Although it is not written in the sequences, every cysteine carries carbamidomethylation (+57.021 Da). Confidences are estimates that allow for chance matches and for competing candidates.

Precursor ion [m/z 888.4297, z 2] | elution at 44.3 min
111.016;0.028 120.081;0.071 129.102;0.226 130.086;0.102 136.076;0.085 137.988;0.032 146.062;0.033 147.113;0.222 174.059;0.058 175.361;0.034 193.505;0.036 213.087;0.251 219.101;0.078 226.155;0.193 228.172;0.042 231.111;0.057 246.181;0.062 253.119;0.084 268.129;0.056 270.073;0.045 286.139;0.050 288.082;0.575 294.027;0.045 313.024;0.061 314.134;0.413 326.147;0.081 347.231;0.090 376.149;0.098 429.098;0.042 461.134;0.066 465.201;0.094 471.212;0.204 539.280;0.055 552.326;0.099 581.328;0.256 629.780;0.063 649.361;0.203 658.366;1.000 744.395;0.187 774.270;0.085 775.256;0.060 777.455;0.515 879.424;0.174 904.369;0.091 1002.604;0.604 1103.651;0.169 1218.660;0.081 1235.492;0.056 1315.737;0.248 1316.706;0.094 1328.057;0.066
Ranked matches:
1) [Acetyl]-MDGDPDTPKPVSFTVK: 0.99
PTMs: acetylation on the N-terminus
Matched intensity: 78%
Protein match: Cathelicidin antimicrobial peptide (CAMP, P49913)
Location: 67-82
Protein's organism: Homo sapiens
Residues the ladder does not order: G3-D4, P8-K9, P10-V11, S12-F13
Assigned peaks:
111.016;0.028[n/a] 120.081;0.071[Imm-F] 129.102;0.226[y1-18] 130.086;0.102[y1-17] 136.076;0.085[n/a] 137.988;0.032[n/a] 146.062;0.033[a1] 147.113;0.222[y1] 174.059;0.058[b1] 175.361;0.034[n/a] 193.505;0.036[n/a] 213.087;0.251[int DP] 219.101;0.078[n/a] 226.155;0.193[int PK] 228.172;0.042[y2-18] 231.111;0.057[n/a] 246.181;0.062[y2] 253.119;0.084[n/a] 268.129;0.056[n/a] 270.073;0.045[n/a] 286.139;0.050[n/a] 288.082;0.575[int DGD] 294.027;0.045[n/a] 313.024;0.061[n/a] 314.134;0.413[int PDT] 326.147;0.081[n/a] 347.231;0.090[y3] 376.149;0.098[n/a] 429.098;0.042[n/a] 461.134;0.066[b4] 465.201;0.094[n/a] 471.212;0.204[n/a] 539.280;0.055[n/a] 552.326;0.099[y10^2+] 581.328;0.256[y5] 629.780;0.063[n/a] 649.361;0.203[y12-18^2+] 658.366;1.000[y12^2+] 744.395;0.187[y14^2+] 774.270;0.085[b7] 775.256;0.060[n/a] 777.455;0.515[y7] 879.424;0.174[parent-18^2+] 904.369;0.091[n/a] 1002.604;0.604[y9] 1103.651;0.169[y10] 1218.660;0.081[y11] 1235.492;0.056[n/a] 1315.737;0.248[y12] 1316.706;0.094[n/a] 1328.057;0.066[n/a]

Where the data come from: Sample source (organism): Homo sapiens. Spectra were acquired by HCD fragmentation.